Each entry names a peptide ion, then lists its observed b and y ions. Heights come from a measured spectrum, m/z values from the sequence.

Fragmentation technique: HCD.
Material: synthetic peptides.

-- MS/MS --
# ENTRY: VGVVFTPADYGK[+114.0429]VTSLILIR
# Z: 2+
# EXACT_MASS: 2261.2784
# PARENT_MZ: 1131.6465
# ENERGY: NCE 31
157.10 / 3 <b2+>; 175.12 / 10 <y1+>; 256.17 / 53 <b3+>; 288.20 / 7 <y2+>; 355.23 / 19 <b4+>; 401.29 / 16 <y3+>; 502.30 / 10 <b5+>; 514.37 / 6 <y4+>; 603.35 / 16 <b6+>; 627.46 / 3 <y5+>
714.49 / 9 <y6+>; 815.53 / 21 <y7+>; 830.48 / 88 <y14++>; 881.00 / 31 <y15++>; 886.47 / 5 <b9+>; 914.60 / 19 <y8+>; 954.53 / 14 <y16++>; 1004.07 / 10 <y17++>; 1156.74 / 5 <y9+>; 1213.76 / 25 <y10+>
1376.83 / 26 <y11+>; 1491.85 / 12 <y12+>; 1562.89 / 8 <y13+>; 1659.94 / 100 <y14+>; 1760.99 / 17 <y15+>; 1908.06 / 11 <y16+>

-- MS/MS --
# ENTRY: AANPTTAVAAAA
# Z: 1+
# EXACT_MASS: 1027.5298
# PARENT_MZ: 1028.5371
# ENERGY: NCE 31
257.12 / 27 <b3+>; 354.18 / 15 <b4+>; 556.27 / 45 <b6+>; 627.31 / 100 <b7+>; 726.38 / 90 <b8+>; 772.42 / 14 <y9+>; 797.42 / 57 <b9+>; 868.45 / 31 <b10+>; 939.49 / 15 <b11+>

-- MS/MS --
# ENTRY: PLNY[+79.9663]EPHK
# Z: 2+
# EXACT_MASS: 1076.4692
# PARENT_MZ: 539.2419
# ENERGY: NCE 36
147.11 / 10 <y1+>; 211.14 / 33 <b2+>; 284.17 / 23 <y2+>; 325.19 / 15 <b3+>; 381.22 / 100 <y3+>; 434.17 / 1 <y6++>; 466.19 / 2 <b7++>; 490.72 / 3 <y7++>; 510.27 / 5 <y4+>; 568.22 / 12 <b4+>
697.26 / 25 <b5+>; 753.30 / 26 <y5+>; 794.31 / 5 <b6+>; 867.34 / 98 <y6+>; 931.37 / 2 <b7+>; 980.42 / 66 <y7+>

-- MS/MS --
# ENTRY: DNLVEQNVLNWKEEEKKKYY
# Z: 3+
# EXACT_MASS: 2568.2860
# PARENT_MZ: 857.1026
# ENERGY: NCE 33
182.08 / 1 <y1+>; 230.08 / 100 <b2+>; 343.16 / 37 <b3+>; 345.14 / 5 <y2+>; 442.23 / 4 <b4+>; 473.24 / 10 <y3+>; 571.27 / 1 <b5+>; 601.33 / 5 <y4+>; 622.83 / 1 <y9++>; 715.87 / 1 <y10++>
729.43 / 2 <y5+>; 772.89 / 2 <y11++>; 829.43 / 3 <y12++>; 935.99 / 3 <y14++>; 1000.02 / 2 <y15++>; 1064.54 / 6 <y16++>; 1114.07 / 4 <y17++>; 1116.56 / 2 <y8+>; 1244.65 / 1 <y9+>

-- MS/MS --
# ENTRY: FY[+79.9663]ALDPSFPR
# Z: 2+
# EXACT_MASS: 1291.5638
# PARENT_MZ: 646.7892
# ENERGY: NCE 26
175.12 / 2 <y1+>; 272.17 / 11 <y2+>; 391.11 / 44 <b2+>; 419.24 / 2 <y3+>; 462.14 / 34 <b3+>; 506.27 / 3 <y4+>; 575.23 / 16 <b4+>; 603.32 / 100 <y5+>; 690.25 / 38 <b5+>; 718.35 / 29 <y6+>
831.44 / 12 <y7+>; 902.47 / 33 <y8+>; 1021.41 / 3 <b8+>; 1145.50 / 7 <y9+>

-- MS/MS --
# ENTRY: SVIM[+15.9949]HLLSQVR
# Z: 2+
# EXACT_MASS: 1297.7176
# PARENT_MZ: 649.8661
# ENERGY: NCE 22
175.12 / 28 <y1+>; 187.11 / 18 <b2+>; 274.19 / 10 <y2+>; 300.19 / 23 <b3+>; 402.25 / 9 <y3+>; 426.76 / 16 <y7++>; 447.23 / 23 <b4+>; 489.28 / 44 <y4+>; 500.27 / 46 <y8++>; 556.82 / 100 <y9++>
584.29 / 20 <b5+>; 602.36 / 58 <y5+>; 606.35 / 6 <y10++>; 697.37 / 35 <b6+>; 715.45 / 42 <y6+>; 810.45 / 21 <b7+>; 852.51 / 53 <y7+>; 897.49 / 4 <b8+>; 999.54 / 21 <y8+>; 1112.62 / 7 <y9+>
1124.61 / 12 <b10+>

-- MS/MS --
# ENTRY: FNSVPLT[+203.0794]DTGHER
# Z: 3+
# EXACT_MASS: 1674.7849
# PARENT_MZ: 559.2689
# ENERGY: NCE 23
175.12 / 3 <y1+>; 262.12 / 99 <b2+>; 300.15 / 4 <y5++>; 349.15 / 58 <b3+>; 448.22 / 41 <b4+>; 498.24 / 4 <y4+>; 599.29 / 12 <y5+>; 614.79 / 100 <y9++>; 664.33 / 19 <y10++>; 707.84 / 33 <y11++>
714.32 / 10 <y6+>; 764.87 / 5 <y12++>; 1228.58 / 3 <y9+>; 1327.65 / 3 <y10+>

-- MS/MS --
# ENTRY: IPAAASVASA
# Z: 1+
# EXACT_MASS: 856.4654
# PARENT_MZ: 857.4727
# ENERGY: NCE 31
177.09 / 5 <y2+>; 211.14 / 35 <b2+>; 248.12 / 9 <y3+>; 282.18 / 46 <b3+>; 347.19 / 2 <y4+>; 353.22 / 74 <b4+>; 424.26 / 100 <b5+>; 505.26 / 4 <y6+>; 511.29 / 74 <b6+>; 576.30 / 4 <y7+>
610.36 / 38 <b7+>; 681.39 / 31 <b8+>; 744.39 / 21 <y9+>; 768.43 / 6 <b9+>